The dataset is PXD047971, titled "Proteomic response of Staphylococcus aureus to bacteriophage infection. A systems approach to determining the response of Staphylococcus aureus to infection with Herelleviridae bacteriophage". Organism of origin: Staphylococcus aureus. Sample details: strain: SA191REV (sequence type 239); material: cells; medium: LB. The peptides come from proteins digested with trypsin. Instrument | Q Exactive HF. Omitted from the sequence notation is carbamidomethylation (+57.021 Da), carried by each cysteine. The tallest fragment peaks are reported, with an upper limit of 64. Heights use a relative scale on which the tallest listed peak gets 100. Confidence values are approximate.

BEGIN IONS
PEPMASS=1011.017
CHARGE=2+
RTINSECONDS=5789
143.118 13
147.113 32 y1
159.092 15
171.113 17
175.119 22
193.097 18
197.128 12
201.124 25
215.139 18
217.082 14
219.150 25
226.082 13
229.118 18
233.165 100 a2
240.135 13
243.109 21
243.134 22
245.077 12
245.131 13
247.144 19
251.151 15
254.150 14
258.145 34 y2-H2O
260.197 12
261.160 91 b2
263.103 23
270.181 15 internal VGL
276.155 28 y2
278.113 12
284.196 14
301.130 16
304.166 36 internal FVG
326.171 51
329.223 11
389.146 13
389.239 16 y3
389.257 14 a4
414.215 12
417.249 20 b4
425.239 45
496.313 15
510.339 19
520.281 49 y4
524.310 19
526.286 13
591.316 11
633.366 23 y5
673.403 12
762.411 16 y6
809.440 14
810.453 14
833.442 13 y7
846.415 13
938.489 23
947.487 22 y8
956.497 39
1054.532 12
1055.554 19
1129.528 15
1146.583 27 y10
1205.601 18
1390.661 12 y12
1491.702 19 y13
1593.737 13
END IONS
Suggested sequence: IFVGLTDEAQNAEIMIEK
Probability: 99%
Modifications: none; Intensity explained: 41%; Cleavages seen: 13 of 17; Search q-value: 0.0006; Protein match: DNA-directed RNA polymerase subunit alpha (rpoA, P66705); Location: 223-240; Taxon: Staphylococcus aureus; Order not fixed by the main ion series: I1-F2, V3-G4, D7-E8, A9-Q10